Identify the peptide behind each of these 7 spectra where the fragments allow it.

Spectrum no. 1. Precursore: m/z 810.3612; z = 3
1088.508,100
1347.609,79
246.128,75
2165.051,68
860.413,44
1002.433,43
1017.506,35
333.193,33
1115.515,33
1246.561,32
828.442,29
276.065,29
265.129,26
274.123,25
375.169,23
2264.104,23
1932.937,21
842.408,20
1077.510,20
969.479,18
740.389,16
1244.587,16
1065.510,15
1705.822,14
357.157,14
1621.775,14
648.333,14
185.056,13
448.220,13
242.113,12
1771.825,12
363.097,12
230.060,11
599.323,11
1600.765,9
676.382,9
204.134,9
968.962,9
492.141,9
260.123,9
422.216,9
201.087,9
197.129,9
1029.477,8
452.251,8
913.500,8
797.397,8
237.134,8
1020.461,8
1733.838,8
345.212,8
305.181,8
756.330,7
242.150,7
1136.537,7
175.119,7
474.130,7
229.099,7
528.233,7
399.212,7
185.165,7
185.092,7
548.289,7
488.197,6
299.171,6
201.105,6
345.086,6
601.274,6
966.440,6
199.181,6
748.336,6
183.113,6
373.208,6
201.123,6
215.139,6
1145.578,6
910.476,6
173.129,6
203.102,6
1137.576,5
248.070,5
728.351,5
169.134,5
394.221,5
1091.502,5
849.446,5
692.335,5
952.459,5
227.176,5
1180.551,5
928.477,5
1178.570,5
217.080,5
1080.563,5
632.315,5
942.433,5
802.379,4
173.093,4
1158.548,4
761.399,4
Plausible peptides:
- C(+57.02)DSEWQLGAHGVPMPDTVDWK as its M+1 isotope, probability 85%
- C(+57.02)DSEWQ(+0.98)LGAHGVPMPDTVDWK, probability 5%
Formula: C106H154N28O34S2
Calculated monoisotopic mass: 2427.0624 Da
Observed mass: 2428.062 Da (M+1 peak)
Explained peaks, taking the likeliest candidate: y2 +WK 333.19 | y3 +D 448.22 | y5 +TV 648.33 | y7 +PD 860.41 | y9 +PM 1088.51 | y11 +GV 1244.59 | y17^2 968.96 | b2 +C(+57.02)D 276.07 | b3 +S 363.10 | b4 +E 492.14 | y7-18 842.41 | y16-17 1733.84 | b3-18 345.09 | b4-18 474.13 | a2 248.07 | internal LGA 242.15 | internal QLG 299.17 | internal PDTVD 528.23

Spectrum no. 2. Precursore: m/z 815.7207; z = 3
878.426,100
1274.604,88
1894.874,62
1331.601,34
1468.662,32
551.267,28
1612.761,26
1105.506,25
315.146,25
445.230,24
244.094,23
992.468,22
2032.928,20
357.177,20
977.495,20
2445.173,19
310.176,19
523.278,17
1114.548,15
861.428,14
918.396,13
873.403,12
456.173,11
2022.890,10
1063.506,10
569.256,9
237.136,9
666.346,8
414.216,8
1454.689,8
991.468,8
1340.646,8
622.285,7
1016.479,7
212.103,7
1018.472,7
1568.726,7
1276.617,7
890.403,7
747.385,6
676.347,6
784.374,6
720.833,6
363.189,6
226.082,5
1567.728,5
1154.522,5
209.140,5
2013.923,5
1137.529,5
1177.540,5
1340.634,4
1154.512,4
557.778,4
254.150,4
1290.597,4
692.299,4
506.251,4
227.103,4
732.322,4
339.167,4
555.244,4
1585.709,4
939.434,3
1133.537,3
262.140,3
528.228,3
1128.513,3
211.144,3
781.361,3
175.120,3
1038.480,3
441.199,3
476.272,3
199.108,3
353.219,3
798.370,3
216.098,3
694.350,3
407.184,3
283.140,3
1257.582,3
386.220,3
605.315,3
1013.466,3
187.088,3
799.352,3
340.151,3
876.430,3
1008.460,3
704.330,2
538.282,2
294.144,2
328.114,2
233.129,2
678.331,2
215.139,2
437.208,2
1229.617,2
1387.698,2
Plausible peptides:
- GAWVHPEVDNPEHVPDDQIYK, probability 75%
Observed mass: 2444.140 Da
Explained peaks: y2 +YK 310.18 | y5 +DQI 666.35 | y7 +PD 878.43 | y8 +V 977.50 | y9 +H 1114.55 | y9^2 557.78 | y11 +PE 1340.65 | y12 +N 1454.69 | y16 1894.87 | y17^2 +H 1016.48 | b3 +GAW 315.15 | b4 +V 414.22 | b5 +H 551.27 | b8 +PEV 876.43 | b9 +D 991.47 | b10 +N 1105.51 | b12 +PE 1331.60 | b13 +H 1468.66 | b14 +V 1567.73 | b14^2 784.37 | b16^2 +PD 890.40 | b18 +DQ 2022.89 | y16-17^2 939.43 | y17-18 2013.92 | a4 386.22 | a5 523.28 | internal PE-28 199.11 | internal VH-28 209.14 | internal NP 212.10 | internal DQ-28 216.10 | internal PE 227.10 | internal VH 237.14 | internal DQ 244.09 | internal PDD 328.11 | internal DQI 357.18 | internal PEVD 441.20 | internal DNPE 456.17 | internal PEVDN 555.24 | internal PDDQI 569.26 | internal PDDQIY 732.32 | b14 13C 1568.73

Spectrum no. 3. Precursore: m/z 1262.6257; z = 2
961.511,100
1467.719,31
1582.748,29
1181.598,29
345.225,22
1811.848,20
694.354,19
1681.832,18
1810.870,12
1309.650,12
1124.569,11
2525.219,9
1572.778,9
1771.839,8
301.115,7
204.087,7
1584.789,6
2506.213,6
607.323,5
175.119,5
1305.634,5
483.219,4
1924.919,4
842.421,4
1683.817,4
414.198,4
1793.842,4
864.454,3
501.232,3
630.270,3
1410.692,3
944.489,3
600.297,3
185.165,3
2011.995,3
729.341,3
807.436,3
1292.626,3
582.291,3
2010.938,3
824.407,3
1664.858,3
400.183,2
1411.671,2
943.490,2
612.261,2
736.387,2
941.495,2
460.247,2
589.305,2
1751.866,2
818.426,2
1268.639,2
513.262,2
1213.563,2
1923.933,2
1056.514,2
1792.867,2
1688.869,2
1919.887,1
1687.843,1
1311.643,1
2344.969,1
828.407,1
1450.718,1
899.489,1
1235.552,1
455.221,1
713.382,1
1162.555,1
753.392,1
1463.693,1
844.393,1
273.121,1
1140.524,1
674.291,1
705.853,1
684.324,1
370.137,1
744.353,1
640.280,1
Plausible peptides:
- VLN(+0.98)GQSIEVDGTQGYPGLSFDGIR as its M+1 isotope, probability 85%
Formula: C110H171N29O39
Calculated monoisotopic mass: 2522.2289 Da
Observed mass: 2523.237 Da (M+1 peak)
Explained peaks: y1 +R 175.12 | y3 +GI 345.23 | y4 +D 460.25 | y5 +F 607.32 | y6 +S 694.35 | y7 +L 807.44 | y8 +G 864.45 | y9 +P 961.51 | y10 +Y 1124.57 | y11 +G 1181.60 | y12 +Q 1309.65 | y13 +T 1410.69 | y13^2 705.85 | y14 +G 1467.72 | y15 +D 1582.75 | y16 +V 1681.83 | y17 +E 1810.87 | y18 +I 1923.93 | y19 +S 2010.94 | b5 513.26 | b6 +S 600.30 | b7 +I 713.38 | b8 +E 842.42 | b9 +V 941.50 | b10 +D 1056.51 | y5-18 589.31 | y9-18 943.49 | y9-17 944.49 | y12-17 1292.63 | y14-17 1450.72 | y17-18 1792.87 | y17-17 1793.84 | b6-18 582.29 | b8-18 824.41 | b18-18 1811.85 | a2 185.17 | internal GQS 273.12 | internal N(+0.98)GQ 301.12 | internal LN(+0.98)GQ 414.20

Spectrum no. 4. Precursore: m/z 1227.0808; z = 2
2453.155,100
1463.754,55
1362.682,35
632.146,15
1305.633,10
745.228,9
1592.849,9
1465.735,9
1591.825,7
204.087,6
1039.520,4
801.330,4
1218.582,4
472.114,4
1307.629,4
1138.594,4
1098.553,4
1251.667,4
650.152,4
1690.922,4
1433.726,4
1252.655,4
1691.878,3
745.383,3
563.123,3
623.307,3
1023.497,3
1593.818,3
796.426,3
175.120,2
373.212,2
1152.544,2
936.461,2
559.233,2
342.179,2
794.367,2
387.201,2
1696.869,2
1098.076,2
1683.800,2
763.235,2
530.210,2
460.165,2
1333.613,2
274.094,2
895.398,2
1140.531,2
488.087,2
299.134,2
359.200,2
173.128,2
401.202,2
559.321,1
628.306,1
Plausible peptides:
- C(+39.99)DSC(+57.02)GSLVKPDIVFFGESLPSR, probability 70%
Observed mass: 2452.147 Da
Explained peaks: y1 +R 175.12 | y3 +PS 359.20 | y5 +SL 559.32 | y7 +GE 745.38 | y9 +FF 1039.52 | y10 +V 1138.59 | y11 +I 1251.67 | y13 +PD 1463.75 | y14 +K 1591.83 | y14^2 796.43 | y15 +V 1690.92 | y20^2 1098.08 | b5 563.12 | b6 +S 650.15 | b7 +L 763.24 | y3-17 342.18 | b4-18 488.09 | b6-18 632.15 | b7-18 745.23 | prec-17^2 1218.58 | prec 2453.16

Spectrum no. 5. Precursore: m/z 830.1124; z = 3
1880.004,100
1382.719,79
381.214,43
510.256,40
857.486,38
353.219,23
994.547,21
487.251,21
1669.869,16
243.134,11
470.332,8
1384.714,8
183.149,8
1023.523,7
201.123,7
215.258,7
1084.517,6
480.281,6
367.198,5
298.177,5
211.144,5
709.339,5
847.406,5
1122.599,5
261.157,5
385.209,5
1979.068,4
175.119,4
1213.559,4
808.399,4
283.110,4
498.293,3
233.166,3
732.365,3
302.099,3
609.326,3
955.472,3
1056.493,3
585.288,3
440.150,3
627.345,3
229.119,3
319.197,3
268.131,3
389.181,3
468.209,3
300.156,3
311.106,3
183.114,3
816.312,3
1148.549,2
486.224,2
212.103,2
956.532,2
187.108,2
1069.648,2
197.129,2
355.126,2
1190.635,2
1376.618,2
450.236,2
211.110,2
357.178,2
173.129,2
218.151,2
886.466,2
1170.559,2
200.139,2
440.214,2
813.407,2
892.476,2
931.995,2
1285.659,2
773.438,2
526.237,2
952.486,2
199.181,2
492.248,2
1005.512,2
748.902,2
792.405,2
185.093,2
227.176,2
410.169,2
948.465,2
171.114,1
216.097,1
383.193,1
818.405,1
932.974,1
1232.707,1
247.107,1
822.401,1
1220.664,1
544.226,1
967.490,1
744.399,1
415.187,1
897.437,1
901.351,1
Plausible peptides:
- IN(-17.03)GLEVPISSLPYQHPSGSIQIR, probability 70%
Observed mass: 2487.315 Da
Explained peaks: y1 +R 175.12 | y8 857.49 | y9 +H 994.55 | y10 +Q 1122.60 | y11 +Y 1285.66 | y12 +P 1382.72 | y15 +SSL 1669.87 | y17 +PI 1880.00 | y18 +V 1979.07 | b2 +IN(-17.03) 211.11 | b3 +G 268.13 | b4 +L 381.21 | b5 +E 510.26 | b6 +V 609.33 | y17-17^2 932.00 | b5-18 492.25 | a2 183.11 | a4 353.22 | internal GL 171.11 | internal IS-28 173.13 | internal PI-28 183.15 | internal PS 185.09 | internal VP 197.13 | internal IS 201.12 | internal PI 211.14 | internal EV 229.12 | internal LE 243.13 | internal PIS 298.18 | internal GLE 300.16 | internal PISS 385.21 | internal PYQ 389.18 | internal PISSL 498.29

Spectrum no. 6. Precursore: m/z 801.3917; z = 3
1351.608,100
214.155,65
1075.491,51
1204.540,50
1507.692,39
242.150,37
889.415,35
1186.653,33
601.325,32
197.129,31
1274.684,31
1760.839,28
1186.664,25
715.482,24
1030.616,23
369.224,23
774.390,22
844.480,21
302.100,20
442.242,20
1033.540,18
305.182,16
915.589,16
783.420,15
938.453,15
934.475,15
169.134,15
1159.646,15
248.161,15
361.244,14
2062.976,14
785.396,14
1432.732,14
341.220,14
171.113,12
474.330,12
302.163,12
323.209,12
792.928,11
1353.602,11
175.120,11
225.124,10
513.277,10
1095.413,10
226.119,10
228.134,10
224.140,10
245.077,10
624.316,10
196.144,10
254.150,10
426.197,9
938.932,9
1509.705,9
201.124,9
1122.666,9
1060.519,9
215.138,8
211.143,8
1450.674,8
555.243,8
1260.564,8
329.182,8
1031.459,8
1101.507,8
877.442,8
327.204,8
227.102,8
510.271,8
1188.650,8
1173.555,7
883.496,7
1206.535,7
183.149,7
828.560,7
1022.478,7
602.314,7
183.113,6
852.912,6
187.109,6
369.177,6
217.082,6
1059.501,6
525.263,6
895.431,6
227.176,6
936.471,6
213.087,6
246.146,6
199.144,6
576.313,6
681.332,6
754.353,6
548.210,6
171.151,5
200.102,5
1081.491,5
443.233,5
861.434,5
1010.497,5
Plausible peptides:
- QIVWN(+0.98)GPVGVFEWDNFAHGTK, probability 80%
Observed mass: 2401.153 Da
Explained peaks: y2 +TK 248.16 | y3 +G 305.18 | y4 +H 442.24 | y5 +A 513.28 | y7 +NF 774.39 | y8 +D 889.42 | y9 +W 1075.49 | y10 +E 1204.54 | y11 +F 1351.61 | y12 +V 1450.67 | y13 +G 1507.69 | y13^2 754.35 | y16 +GPV 1760.84 | b2 +QI 242.15 | b3 +V 341.22 | y18-18^2 1022.48 | b2-18 224.14 | b2-17 225.12 | b3-18 323.21 | b4-17 510.27 | b5-18 624.32 | b6-18 681.33 | b9-18 934.48 | b10-18 1033.54 | a2 214.16 | internal PV-28 169.13 | internal PV 197.13 | internal GPV 254.15 | internal N(+0.98)GPV 369.18

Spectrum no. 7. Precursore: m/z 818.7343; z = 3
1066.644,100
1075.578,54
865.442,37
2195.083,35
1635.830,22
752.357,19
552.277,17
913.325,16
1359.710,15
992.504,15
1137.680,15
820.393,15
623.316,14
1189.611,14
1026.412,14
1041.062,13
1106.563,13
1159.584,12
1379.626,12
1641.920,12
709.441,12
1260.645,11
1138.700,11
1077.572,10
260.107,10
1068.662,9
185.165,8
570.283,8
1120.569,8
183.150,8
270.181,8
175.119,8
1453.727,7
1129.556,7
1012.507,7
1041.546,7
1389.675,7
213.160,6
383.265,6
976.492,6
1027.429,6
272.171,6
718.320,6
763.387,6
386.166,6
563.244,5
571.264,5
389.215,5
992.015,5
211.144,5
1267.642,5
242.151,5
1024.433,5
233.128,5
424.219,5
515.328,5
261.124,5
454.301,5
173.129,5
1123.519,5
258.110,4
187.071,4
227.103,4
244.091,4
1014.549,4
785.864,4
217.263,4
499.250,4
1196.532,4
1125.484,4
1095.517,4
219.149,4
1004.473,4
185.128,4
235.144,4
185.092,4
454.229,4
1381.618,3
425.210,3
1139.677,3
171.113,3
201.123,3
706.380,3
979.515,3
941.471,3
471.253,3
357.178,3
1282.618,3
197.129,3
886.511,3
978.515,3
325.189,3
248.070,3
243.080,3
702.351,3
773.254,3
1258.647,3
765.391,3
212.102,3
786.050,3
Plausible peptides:
- MQGSLEDQIVAANPLLEAYGNAK with a sodium ion in place of a proton (+21.982 Da) (unlocalised), probability 90%
Observed mass: 2453.181 Da
Explained peaks: y4 389.22 | y5 +Y 552.28 | y6 +A 623.32 | y7 +E 752.36 | y8 +L 865.44 | y9 +L 978.52 | y10 +P 1075.58 | y11 +N 1189.61 | y12 +A 1260.65 | y21 2195.08 | b2 +MQ 260.11 | b9 1024.43 | b10 +V 1123.52 | b13 +AAN 1379.63 | y2-17 201.12 | y8-18^2 424.22 | b2-17 243.08 | a10 1095.52 | internal VAA 242.15 | internal NPL 325.19 | y9 13C 979.52

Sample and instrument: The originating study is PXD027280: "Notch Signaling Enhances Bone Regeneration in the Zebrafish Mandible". Sample: Danio rerio. Homogenized mandible tissue protein (200 µg) digested by FASP with LysC and trypsin, C18 desalted; nanoUPLC 180 min reversed-phase gradient on Q Exactive HF, positive ESI, Top15 data-dependent HCD. The peptides come from proteins digested with trypsin. Instrument used: Q Exactive HF. The peak lists were processed by MaxQuant, which moves fragments of known charge to their 1+ m/z.